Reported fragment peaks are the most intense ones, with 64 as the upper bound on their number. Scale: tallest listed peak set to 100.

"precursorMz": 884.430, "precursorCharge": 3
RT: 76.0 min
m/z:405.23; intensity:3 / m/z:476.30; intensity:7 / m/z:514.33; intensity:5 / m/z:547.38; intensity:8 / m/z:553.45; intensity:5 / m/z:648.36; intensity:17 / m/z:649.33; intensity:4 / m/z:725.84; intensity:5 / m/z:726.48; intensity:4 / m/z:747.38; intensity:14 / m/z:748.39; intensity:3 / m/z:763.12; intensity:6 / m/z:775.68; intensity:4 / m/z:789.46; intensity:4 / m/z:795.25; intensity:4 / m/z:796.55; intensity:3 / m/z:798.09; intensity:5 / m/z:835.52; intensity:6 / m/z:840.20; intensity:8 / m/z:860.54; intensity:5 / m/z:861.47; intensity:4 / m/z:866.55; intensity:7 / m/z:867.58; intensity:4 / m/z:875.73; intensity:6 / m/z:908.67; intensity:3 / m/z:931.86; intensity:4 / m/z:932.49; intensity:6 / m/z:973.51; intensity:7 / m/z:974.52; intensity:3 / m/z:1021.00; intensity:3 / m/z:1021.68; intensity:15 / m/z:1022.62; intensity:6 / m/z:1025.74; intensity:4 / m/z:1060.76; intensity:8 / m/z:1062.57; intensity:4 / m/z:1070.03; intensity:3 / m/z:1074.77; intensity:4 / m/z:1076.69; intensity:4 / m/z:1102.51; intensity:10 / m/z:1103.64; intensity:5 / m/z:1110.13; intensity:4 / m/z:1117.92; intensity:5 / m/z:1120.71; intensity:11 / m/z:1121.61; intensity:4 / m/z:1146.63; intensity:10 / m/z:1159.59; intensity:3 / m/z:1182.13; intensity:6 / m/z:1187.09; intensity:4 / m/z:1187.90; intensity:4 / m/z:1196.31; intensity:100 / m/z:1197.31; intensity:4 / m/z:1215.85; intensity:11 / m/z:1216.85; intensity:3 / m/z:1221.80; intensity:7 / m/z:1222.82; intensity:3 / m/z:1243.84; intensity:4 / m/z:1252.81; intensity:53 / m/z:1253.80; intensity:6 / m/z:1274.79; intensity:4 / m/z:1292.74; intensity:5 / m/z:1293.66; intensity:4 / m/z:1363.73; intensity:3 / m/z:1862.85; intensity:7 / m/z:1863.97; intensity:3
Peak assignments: 789.46 y7, 973.51 y9 +AL, 1102.51 y10 +E, 1076.69 b10, 725.84 b13++ +M(+15.99)QV, 1862.85 b17, 1060.76 b19++ +QE, 1146.63 b21++ +DG, 1196.31 b22++ +V, 1252.81 b23++ +L, 866.55 b16-H2O++, 1187.09 b22-H2O++, 974.52 y9 isotope, 1103.64 y10 isotope, 1863.97 b17 isotope
Shortlist:
1. SELALTEGQFM(+15.99)QVVEALQEDGVLE (confidence 0.60)
2. anything else (confidence 0.40)

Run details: Conditions of this sample: run type: fraction series; organism: Methanosaeta and Candidatus Velamenicoccus archaeovorus (enrichment culture); material: cells; medium: methanogenic medium with limonene as carbon source; fraction: gel slice 10. Digestion was done with trypsin. The fragmentation method was CID, and the measurements were made on LTQ Orbitrap Velos. Fragment tolerance: 0.5 m/z.